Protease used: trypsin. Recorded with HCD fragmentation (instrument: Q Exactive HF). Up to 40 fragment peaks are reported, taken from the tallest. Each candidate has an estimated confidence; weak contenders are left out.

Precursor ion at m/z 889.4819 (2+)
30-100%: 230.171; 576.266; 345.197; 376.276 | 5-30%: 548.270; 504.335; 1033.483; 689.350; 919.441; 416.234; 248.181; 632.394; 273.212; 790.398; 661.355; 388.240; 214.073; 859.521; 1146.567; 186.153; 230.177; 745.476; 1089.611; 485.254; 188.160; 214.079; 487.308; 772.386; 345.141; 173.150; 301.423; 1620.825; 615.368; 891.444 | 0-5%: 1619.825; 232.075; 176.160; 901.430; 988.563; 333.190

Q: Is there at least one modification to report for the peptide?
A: Yes, list a TMT 6/10/11-plex tag on the N-terminus, carbamidomethylation on C3 and a TMT 6/10/11-plex tag on K11.

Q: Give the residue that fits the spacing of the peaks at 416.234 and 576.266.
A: The difference is 160.032, which corresponds to cysteine (C) with carbamidomethylation, residue mass 160.031.

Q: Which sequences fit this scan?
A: (tmt)-DAC(cam)ITENLQQK(tmt)
Est. probability: 99%
Other possibilities: none

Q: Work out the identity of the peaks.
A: 230.171 -> intact tag, 576.266 -> b3, 345.197 -> b1, 376.276 -> y1, 548.270 -> a3, 504.335 -> y2, 1033.483 -> b7, 689.350 -> b4, 919.441 -> b6, 416.234 -> b2, 632.394 -> y3, 790.398 -> b5, 661.355 -> a4, 388.240 -> a2, 859.521 -> y5, 1146.567 -> b8, 745.476 -> y4, 1089.611 -> y7, 487.308 -> y2-NH3, 772.386 -> b5-H2O, 345.141 -> internal TEN, 615.368 -> y3-NH3, 891.444 -> a6, 232.075 -> internal AC(cam), 901.430 -> b6-H2O, 988.563 -> y6